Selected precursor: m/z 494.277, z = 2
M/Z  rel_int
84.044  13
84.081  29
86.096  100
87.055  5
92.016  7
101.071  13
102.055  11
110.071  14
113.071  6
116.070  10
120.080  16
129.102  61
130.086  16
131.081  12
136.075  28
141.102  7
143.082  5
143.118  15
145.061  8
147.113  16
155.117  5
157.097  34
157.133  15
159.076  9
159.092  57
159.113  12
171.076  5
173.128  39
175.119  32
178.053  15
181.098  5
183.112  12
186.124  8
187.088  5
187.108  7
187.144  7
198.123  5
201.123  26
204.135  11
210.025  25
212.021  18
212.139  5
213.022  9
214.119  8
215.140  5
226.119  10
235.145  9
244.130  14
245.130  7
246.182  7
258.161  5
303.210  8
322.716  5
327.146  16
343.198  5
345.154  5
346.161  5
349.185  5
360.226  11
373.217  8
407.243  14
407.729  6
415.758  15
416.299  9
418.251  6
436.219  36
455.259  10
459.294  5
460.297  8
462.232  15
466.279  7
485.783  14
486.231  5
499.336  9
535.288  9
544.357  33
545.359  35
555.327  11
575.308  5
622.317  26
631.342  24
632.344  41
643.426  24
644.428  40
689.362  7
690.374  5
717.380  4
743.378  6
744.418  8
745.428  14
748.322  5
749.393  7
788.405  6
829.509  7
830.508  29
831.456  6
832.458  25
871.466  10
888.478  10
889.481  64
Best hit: VGSLD(+57.02)VNVK [0.75]
Explained peaks: y1 at 147.113; y2 at 246.182; y3 at 360.226; y4 at 459.294; y5 at 631.342; y6 at 744.418; y7 at 831.456; y8 at 888.478; b2 at 157.097; b3 at 244.130; y1-NH3 at 130.086; y3-NH3 at 343.198; b3-H2O at 226.119; a2 at 129.102; imm K-NH3 at 84.081; imm L/I at 86.096; imm N at 87.055

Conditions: Organism(s): Mus musculus. Sample conditions: material: keratinocytes; genotype: Cre-inducible TurboID-MAP3K1 transgenic. Proteins were proteolysed with trypsin. The instrument was Orbitrap Eclipse, and the fragmentation method was HCD.